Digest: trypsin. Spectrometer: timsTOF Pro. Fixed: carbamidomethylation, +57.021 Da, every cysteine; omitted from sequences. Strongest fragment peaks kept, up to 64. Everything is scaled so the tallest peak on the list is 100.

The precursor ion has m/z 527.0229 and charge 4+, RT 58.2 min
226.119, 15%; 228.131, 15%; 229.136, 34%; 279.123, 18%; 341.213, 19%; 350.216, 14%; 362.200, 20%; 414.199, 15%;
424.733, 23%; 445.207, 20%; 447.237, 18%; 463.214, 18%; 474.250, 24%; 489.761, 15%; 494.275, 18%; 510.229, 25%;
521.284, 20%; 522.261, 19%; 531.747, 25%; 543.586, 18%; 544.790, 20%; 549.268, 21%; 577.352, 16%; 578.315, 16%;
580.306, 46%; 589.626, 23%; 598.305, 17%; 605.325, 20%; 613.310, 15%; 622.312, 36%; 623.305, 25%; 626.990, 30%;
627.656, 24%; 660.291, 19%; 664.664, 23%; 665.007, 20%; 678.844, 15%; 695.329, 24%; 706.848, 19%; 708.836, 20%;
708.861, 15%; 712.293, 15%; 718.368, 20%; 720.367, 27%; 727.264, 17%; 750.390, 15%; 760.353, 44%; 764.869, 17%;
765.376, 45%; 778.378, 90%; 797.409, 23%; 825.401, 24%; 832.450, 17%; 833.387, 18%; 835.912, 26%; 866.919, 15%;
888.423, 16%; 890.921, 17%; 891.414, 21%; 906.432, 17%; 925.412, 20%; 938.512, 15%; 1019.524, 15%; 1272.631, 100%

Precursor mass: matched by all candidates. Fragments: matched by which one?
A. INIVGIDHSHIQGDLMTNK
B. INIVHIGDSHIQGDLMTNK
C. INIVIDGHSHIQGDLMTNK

It is B, INIVHIGDSHIQGDLMTNK.

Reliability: very high, 99%
Fragment ions:
778.378  y7
760.353  y7-H2O
622.312  y11(2+)
664.664  y18(3+)
362.200  y3
445.207  y8-NH3(2+)
341.213  b3
906.432  y8
764.869  y14(2+)
577.352  b5
888.423  y8-H2O
228.131  b2
750.390  b14(2+)
414.199  internal-IQGD
613.310  y11-H2O(2+)
1019.524  y9
350.216  internal-IVH